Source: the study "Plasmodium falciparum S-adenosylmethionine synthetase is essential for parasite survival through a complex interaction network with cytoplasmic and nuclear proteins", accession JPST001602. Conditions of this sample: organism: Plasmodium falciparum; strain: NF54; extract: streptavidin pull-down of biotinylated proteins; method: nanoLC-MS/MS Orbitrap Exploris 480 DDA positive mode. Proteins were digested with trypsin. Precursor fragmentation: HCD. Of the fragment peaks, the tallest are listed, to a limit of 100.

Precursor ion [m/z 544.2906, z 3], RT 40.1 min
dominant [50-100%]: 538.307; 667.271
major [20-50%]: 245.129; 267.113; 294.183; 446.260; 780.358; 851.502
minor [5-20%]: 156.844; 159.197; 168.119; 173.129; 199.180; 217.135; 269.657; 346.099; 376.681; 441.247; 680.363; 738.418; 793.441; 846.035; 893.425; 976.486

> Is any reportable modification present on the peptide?
Yes; deamidation on N1.

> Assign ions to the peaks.
int PF-28 (217.135) | int PF (245.129) | y(4)^2+ (269.657) | y(2) (294.183) | y(3) (441.247) | y(4) (538.307) | b(6) (667.271) | y(11)^2+ (680.363) | y(6) (738.418) | b(7) (780.358) | y(7) (851.502) | b(8) (893.425) | b(9)-18 (976.486)

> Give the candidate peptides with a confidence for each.
N(+0.98)GVEHEILTVPFFK
Confidence in the match: probable
Other contenders: none

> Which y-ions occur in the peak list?
y2, y3, y4, y6, y7 and y11.

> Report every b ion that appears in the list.
b6, b7 and b8.

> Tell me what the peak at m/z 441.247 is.
That's y(3) at m/z 441.247, in other words the last 3 residues (FFK), charge 1+.